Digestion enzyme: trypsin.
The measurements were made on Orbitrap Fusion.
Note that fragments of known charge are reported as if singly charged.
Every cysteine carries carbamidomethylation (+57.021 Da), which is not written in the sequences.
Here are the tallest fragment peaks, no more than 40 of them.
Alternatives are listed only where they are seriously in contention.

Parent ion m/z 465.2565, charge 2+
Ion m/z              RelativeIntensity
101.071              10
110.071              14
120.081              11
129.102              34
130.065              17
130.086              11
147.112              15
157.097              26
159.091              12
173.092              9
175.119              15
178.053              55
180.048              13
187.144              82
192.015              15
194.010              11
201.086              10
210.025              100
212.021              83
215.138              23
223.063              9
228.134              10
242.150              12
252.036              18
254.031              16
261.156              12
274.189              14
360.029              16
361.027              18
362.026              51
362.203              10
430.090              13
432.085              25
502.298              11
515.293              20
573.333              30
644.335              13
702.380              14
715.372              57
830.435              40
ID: VGAEAVEVR
Match probability: 0.99
Formula: C39H68N12O14
Calculated monoisotopic mass: 928.4978 Da
Error: +0.7 ppm
Explained intensity: 20%
Bond coverage: 7 of 8
Neutral mass: 928.498 Da
Order not shown by the fragments: V6-E7
Ions assigned: 175.119 -> y1; 274.189 -> y2; 502.298 -> y4; 573.333 -> y5; 702.380 -> y6; 830.435 -> y8; 157.097 -> b2; 228.134 -> b3; 129.102 -> a2